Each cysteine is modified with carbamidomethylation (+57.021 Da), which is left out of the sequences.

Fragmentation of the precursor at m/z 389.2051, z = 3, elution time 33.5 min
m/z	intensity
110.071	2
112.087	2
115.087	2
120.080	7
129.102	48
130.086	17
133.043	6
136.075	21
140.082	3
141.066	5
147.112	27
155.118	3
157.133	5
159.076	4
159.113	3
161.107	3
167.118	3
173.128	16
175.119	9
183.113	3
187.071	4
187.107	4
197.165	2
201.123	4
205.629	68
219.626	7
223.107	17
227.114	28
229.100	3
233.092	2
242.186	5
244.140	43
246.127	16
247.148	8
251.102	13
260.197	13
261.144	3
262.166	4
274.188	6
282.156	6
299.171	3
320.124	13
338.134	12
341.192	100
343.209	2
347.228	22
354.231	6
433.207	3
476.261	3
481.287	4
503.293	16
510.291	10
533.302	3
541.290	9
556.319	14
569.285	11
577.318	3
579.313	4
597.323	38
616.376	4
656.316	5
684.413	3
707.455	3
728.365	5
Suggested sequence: SRPPMSYSLK (prob. 99%)
Monoisotopic mass: 1164.5961 Da
Precursor error: -2.3 ppm
Intensity explained: 68%
Bond coverage: 8 of 9
Neutral mass: 1164.593 Da
Annotation:
110.071	2	unassigned
112.087	2	Imm-R-NH3
115.087	2	unassigned
120.080	7	unassigned
129.102	48	y1-H2O
130.086	17	y1-NH3
133.043	6	unassigned
136.075	21	Imm-Y
140.082	3	unassigned
141.066	5	unassigned
147.112	27	y1
155.118	3	unassigned
157.133	5	unassigned
159.076	4	unassigned
159.113	3	unassigned
161.107	3	unassigned
167.118	3	unassigned
173.128	16	SL-CO internal
175.119	9	unassigned
183.113	3	SL-H2O internal
187.071	4	unassigned
187.107	4	unassigned
197.165	2	unassigned
201.123	4	SL internal
205.629	68	unassigned
219.626	7	b4^2
223.107	17	SY-CO internal
227.114	28	b2-NH3
229.100	3	PM internal
233.092	2	SY-H2O internal
242.186	5	y2-H2O
244.140	43	b2
246.127	16	unassigned
247.148	8	unassigned
251.102	13	SY internal
260.197	13	y2
261.144	3	unassigned
262.166	4	unassigned
274.188	6	unassigned
282.156	6	unassigned
299.171	3	unassigned
320.124	13	SYS-H2O internal
338.134	12	SYS internal
341.192	100	b3
343.209	2	unassigned
347.228	22	y3
354.231	6	unassigned
433.207	3	unassigned
476.261	3	unassigned
481.287	4	unassigned
503.293	16	unassigned
510.291	10	y4
533.302	3	unassigned
541.290	9	a5
556.319	14	unassigned
569.285	11	b5
577.318	3	unassigned
579.313	4	y5-H2O
597.323	38	y5
616.376	4	unassigned
656.316	5	b6
684.413	3	unassigned
707.455	3	unassigned
728.365	5	y6

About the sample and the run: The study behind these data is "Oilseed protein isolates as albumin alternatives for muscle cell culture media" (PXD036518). Recorded for this sample: organism: Brassica napus; material: rapeseed protein isolate; extract: alkaline extraction, acid precipitation, soluble at pH 7.2, ultrafiltration 3 kDa. Protein digestion was performed with trypsin. The instrument in this experiment was Orbitrap Exploris 480; ions were fragmented by HCD.